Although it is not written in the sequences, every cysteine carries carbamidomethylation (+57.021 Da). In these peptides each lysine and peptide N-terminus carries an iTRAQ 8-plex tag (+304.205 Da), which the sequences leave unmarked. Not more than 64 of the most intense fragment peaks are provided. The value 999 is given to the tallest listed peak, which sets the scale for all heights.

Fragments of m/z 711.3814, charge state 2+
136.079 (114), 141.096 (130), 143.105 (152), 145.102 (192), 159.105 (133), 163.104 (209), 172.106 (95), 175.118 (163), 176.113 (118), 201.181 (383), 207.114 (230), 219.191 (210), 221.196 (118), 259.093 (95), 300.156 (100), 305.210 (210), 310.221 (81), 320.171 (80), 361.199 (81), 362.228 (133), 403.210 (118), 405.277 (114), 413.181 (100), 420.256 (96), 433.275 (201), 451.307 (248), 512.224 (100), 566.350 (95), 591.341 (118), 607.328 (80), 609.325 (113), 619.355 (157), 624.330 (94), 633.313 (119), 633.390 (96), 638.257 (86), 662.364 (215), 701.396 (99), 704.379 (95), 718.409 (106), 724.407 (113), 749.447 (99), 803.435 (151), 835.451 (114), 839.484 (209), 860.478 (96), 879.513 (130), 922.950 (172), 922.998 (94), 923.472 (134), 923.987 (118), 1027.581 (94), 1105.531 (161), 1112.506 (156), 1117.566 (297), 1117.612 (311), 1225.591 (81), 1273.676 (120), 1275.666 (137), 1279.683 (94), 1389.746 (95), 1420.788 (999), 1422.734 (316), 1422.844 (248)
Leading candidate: GAWVAASSNVR
How sure: strong, 90%
Modified residues: only the fixed ones; Elemental formula: C55[13C]7H100N19[15N]O18; Monoisotopic mass: 1420.7730 Da; Precursor error: -17.4 ppm; Intensity explained: 14%; Cleavages seen: 6 of 10; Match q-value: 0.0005; Observed mass: 1420.748 Da; Residues the ladder does not order: S7-V10
Peak annotations:
  175.118 y1
  704.379 y7
  803.435 y8
  362.228 b1
  433.275 b2
  619.355 b3
  718.409 b4
  860.478 b6
  405.277 a2
  305.210 tag ion

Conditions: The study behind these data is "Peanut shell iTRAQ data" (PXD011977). The sample originates from Arachis hypogaea. Recorded for this sample: run type: fraction series; material: shell; extract: high-pH reversed-phase peptide fraction; itraq channels: mixed treatment conditions. Digestion: trypsin. The experiment used TripleTOF 5600 as its mass spectrometer.